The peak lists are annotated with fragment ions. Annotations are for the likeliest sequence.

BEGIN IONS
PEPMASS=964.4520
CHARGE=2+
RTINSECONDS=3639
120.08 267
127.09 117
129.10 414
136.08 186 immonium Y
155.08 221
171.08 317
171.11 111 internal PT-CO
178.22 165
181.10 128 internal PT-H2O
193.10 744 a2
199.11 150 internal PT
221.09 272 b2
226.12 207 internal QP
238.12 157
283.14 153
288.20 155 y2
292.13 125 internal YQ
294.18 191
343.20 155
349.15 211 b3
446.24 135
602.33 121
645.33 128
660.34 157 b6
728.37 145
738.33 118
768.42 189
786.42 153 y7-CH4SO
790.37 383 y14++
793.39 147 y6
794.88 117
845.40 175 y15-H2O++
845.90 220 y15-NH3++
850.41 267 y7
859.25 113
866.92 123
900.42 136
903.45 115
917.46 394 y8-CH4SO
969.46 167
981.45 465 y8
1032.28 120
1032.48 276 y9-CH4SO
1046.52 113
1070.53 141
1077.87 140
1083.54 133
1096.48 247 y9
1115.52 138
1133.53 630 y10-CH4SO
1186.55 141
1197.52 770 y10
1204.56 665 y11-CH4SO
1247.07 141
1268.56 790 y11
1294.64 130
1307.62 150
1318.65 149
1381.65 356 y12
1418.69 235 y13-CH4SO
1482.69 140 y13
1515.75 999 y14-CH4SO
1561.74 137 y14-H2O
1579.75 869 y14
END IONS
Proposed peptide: GYQPTLATDMGTM[+15.9949]QERI, probability 0.99
PTMs: oxidation on M13
Formula: C80H130N22O29S2
Theoretical neutral mass: 1926.8815 Da
Matched intensity: 67%
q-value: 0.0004
From protein: ATP synthase F(1) complex subunit beta, mitochondrial (ATP5F1B, P06576)
Order not shown by the fragments: G1-Y2, T12-E15, R16-I17

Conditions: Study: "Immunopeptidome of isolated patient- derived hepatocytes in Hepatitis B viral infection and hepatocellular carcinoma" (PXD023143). The sample was prepared from Homo sapiens. Conditions of this sample: extract: HLA-I bound peptides (immunoprecipitation). The workflow contained no protease digestion step. Instrument = Orbitrap Fusion Lumos; fragmentation = HCD.